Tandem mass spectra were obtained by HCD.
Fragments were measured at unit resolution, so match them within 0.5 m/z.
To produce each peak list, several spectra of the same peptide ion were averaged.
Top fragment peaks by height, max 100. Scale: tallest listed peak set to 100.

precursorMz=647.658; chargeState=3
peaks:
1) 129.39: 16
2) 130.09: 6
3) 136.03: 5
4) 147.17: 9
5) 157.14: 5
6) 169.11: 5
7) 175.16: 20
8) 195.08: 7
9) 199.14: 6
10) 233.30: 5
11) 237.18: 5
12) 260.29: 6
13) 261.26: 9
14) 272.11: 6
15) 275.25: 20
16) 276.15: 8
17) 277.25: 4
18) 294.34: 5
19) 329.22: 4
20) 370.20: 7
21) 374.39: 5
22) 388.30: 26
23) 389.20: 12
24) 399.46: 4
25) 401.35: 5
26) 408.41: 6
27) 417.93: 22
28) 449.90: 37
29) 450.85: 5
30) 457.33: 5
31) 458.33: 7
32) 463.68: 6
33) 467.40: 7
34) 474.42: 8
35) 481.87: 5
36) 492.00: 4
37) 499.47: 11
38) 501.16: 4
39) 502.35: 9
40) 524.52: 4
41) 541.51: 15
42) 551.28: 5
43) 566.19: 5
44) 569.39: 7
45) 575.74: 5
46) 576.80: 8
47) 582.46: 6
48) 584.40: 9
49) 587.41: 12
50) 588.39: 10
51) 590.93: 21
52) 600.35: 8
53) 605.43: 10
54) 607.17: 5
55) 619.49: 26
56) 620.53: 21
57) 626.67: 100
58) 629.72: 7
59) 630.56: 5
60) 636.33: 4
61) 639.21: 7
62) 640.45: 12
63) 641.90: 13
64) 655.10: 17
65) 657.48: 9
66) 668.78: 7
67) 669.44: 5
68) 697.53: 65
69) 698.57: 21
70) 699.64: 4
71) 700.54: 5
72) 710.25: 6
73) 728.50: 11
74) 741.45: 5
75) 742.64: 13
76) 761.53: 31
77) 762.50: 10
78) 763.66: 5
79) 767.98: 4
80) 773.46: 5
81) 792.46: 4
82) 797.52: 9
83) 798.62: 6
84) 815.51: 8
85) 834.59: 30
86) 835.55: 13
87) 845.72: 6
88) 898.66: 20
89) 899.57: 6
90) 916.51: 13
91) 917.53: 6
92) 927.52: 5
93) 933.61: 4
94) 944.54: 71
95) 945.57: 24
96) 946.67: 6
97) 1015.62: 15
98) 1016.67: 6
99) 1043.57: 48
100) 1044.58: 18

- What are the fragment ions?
  y1 +R at 175.16, y4 +IAV at 458.33, y5 +M[+15.9949] at 605.43, y7 +GV at 761.53, y8 +H at 898.66, y8^2 at 449.90, y9^2 +V at 499.47, b3 +RDE at 401.35, b5 +QA at 600.35, b6 +G at 657.48, b7 +A at 728.50, b8 +S at 815.51, b9 +E at 944.54, b10 +V at 1043.57, b11^2 +H at 590.93, b12^2 +G at 619.49, b14^2 +VM[+15.9949] at 742.64, b16^2 +IA at 834.59, y1-H2O at 157.14, y5-H2O at 587.41, b8-H2O at 797.52, parent-H2O^3 at 641.90, y7 isotope at 762.50, b8-H2O isotope at 798.62, y8 isotope at 899.57, b9 isotope at 945.57, b10 isotope at 1044.58

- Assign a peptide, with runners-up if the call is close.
    RDEQAGASEVHGVM[+15.9949]IAVR: firm